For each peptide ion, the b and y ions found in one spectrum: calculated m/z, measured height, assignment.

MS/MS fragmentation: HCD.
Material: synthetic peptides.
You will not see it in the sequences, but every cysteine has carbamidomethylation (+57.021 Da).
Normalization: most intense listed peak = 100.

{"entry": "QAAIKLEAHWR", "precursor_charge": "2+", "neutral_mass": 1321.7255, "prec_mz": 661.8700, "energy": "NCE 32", "ms2": [[175.119,24,"y1"],[200.103,31,"b2"],[271.140,49,"b3"],[361.198,13,"y2"],[384.224,10,"b4"],[470.262,28,"y7^2+"],[498.257,15,"y3"],[526.804,11,"y8^2+"],[562.322,19,"y9^2+"],[569.294,29,"y4"],[597.841,13,"y10^2+"],[698.337,54,"y5"],[811.421,91,"y6"],[939.516,100,"y7"],[1052.600,28,"y8"],[1123.637,31,"y9"]]}

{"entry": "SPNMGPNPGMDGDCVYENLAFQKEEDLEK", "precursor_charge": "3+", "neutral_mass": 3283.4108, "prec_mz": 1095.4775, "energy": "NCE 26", "ms2": [[147.113,13,"y1"],[185.092,18,"b2"],[276.155,7,"y2"],[299.135,28,"b3"],[389.239,16,"y3"],[430.175,28,"b4"],[487.197,29,"b5"],[504.266,11,"y4"],[583.290,9,"y9^2+"],[618.809,7,"y10^2+"],[633.309,12,"y5"],[698.293,41,"b7"],[732.372,13,"y12^2+"],[762.352,18,"y6"],[796.894,5,"y13^2+"],[878.425,10,"y14^2+"],[890.447,16,"y7"],[927.960,5,"y15^2+"],[983.407,7,"b10"],[1007.975,7,"y16^2+"],[1018.505,10,"y8"],[1065.488,4,"y17^2+"],[1093.999,18,"y18^2+"],[1098.434,10,"b11"],[1151.513,16,"y19^2+"],[1165.573,33,"y9"],[1217.033,10,"y20^2+"],[1236.611,31,"y10"],[1245.544,5,"y21^2+"],[1270.483,5,"b13"],[1294.070,100,"y22^2+"],[1349.695,7,"y11"],[1351.091,5,"y23^2+"],[1391.083,6,"b25^2+"],[1399.618,37,"y24^2+"],[1428.129,44,"y25^2+"],[1430.513,7,"b14"],[1463.738,7,"y12"],[1493.649,10,"y26^2+"],[1529.582,9,"b15"],[1569.660,4,"b28^2+"],[1592.780,7,"y13"],[1755.844,5,"y14"]]}

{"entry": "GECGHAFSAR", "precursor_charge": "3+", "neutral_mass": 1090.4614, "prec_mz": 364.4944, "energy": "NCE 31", "ms2": [[175.119,34,"y1"],[187.071,21,"b2"],[246.156,10,"y2"],[333.188,38,"y3"],[344.680,48,"y6^2+"],[373.191,33,"y7^2+"],[453.206,44,"y8^2+"],[480.257,59,"y4"],[551.294,100,"y5"],[688.353,19,"y6"],[745.374,9,"y7"]]}

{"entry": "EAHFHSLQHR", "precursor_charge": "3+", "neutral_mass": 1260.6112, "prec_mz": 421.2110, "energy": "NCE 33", "ms2": [[175.119,100,"y1"],[311.640,15,"b5^2+"],[312.178,34,"y2"],[320.680,16,"y5^2+"],[338.146,13,"b3"],[355.156,12,"b6^2+"],[389.209,32,"y6^2+"],[440.236,72,"y3"],[462.744,16,"y7^2+"],[531.273,16,"y8^2+"],[553.320,40,"y4"],[640.353,71,"y5"],[777.411,24,"y6"]]}

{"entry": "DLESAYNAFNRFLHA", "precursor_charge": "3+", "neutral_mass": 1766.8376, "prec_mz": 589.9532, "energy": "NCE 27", "ms2": [[227.114,14,"y2"],[229.118,35,"b2"],[340.198,2,"y3"],[358.161,10,"b3"],[379.209,1,"y6^2+"],[445.193,2,"b4"],[452.743,2,"y7^2+"],[487.266,1,"y4"],[488.262,4,"y8^2+"],[516.230,1,"b5"],[545.283,9,"y9^2+"],[626.815,25,"y10^2+"],[643.367,1,"y5"],[662.333,21,"y11^2+"],[705.849,82,"y12^2+"],[757.410,2,"y6"],[770.371,100,"y13^2+"],[771.373,16,"b13^2+"],[826.913,1,"y14^2+"],[904.479,2,"y7"],[975.516,2,"y8"],[1089.559,2,"y9"],[1252.622,1,"y10"]]}

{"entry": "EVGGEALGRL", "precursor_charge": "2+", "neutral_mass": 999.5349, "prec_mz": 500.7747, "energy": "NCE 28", "ms2": [[132.102,2,"y1"],[229.118,13,"b2"],[265.176,1,"y5^2+"],[286.140,1,"b3"],[288.203,2,"y2"],[329.698,1,"y6^2+"],[343.161,1,"b4"],[345.224,45,"y3"],[358.208,1,"y7^2+"],[386.719,1,"y8^2+"],[436.253,2,"y9^2+"],[458.309,40,"y4"],[472.204,1,"b5"],[529.346,63,"y5"],[543.241,1,"b6"],[656.325,1,"b7"],[658.388,13,"y6"],[715.410,12,"y7"],[772.431,100,"y8"],[869.448,1,"b9"],[871.500,1,"y9"]]}

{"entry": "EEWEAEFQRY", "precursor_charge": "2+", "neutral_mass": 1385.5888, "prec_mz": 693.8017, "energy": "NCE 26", "ms2": [[182.081,11,"y1"],[259.092,24,"b2"],[338.182,17,"y2"],[445.172,9,"b3"],[466.241,20,"y3"],[564.759,26,"y8^2+"],[574.214,10,"b4"],[603.265,6,"b9^2+"],[613.309,55,"y4"],[629.280,1,"y9^2+"],[645.251,6,"b5"],[742.352,55,"y5"],[774.294,4,"b6"],[813.389,100,"y6"],[921.362,2,"b7"],[942.432,61,"y7"],[1128.511,39,"y8"]]}

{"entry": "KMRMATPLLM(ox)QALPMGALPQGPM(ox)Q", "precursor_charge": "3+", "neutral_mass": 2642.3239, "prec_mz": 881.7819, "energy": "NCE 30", "ms2": [[147.076,28,"y1"],[294.112,16,"y2"],[391.165,56,"y3"],[416.244,2,"b3"],[448.186,55,"y4"],[465.257,4,"b8^2+"],[521.799,9,"b9^2+"],[576.245,3,"y5"],[595.316,8,"b10^2+"],[618.321,4,"b5"],[659.346,14,"b11^2+"],[673.297,100,"y6"],[694.864,36,"b12^2+"],[719.369,13,"b6"],[751.406,27,"b13^2+"],[786.381,7,"y7"],[799.933,4,"b14^2+"],[816.422,3,"b7"],[865.453,4,"b15^2+"],[893.964,4,"b16^2+"],[914.440,3,"y9"],[929.482,18,"b17^2+"],[929.506,18,"b8"],[986.024,14,"b18^2+"],[1042.590,12,"b9"],[1098.580,3,"b20^2+"],[1127.091,3,"b21^2+"],[1142.533,18,"y11"],[1189.625,6,"b10"],[1255.617,3,"y12"],[1501.805,9,"b13"]]}

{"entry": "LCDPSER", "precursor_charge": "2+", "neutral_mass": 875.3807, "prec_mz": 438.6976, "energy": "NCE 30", "ms2": [[175.119,15,"y1"],[274.122,11,"b2"],[382.156,8,"y6^2+"],[389.149,4,"b3"],[391.194,2,"y3"],[488.246,100,"y4"],[603.273,33,"y5"],[763.304,30,"y6"]]}

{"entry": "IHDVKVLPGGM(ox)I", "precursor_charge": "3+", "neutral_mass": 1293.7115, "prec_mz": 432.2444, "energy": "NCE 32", "ms2": [[132.102,39,"y1"],[251.150,100,"b2"],[279.137,5,"y2"],[297.174,4,"b5^2+"],[346.708,21,"b6^2+"],[366.177,74,"b3"],[403.250,25,"b7^2+"],[465.246,46,"b4"],[480.287,21,"b9^2+"],[490.233,14,"y5"],[508.798,43,"b10^2+"],[582.316,4,"b11^2+"],[593.341,18,"b5"],[692.409,31,"b6"],[805.493,19,"b7"],[1016.589,6,"b10"]]}

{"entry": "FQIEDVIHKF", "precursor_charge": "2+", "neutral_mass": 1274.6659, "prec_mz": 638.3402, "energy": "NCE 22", "ms2": [[166.086,97,"y1"],[276.134,76,"b2"],[294.181,15,"y2"],[389.218,11,"b3"],[431.240,19,"y3"],[500.777,6,"y8^2+"],[544.324,6,"y4"],[555.801,50,"b9^2+"],[564.806,26,"y9^2+"],[643.393,9,"y5"],[732.356,6,"b6"],[758.420,22,"y6"],[845.440,11,"b7"],[887.462,44,"y7"],[982.499,18,"b8"],[1000.546,100,"y8"],[1110.594,14,"b9"]]}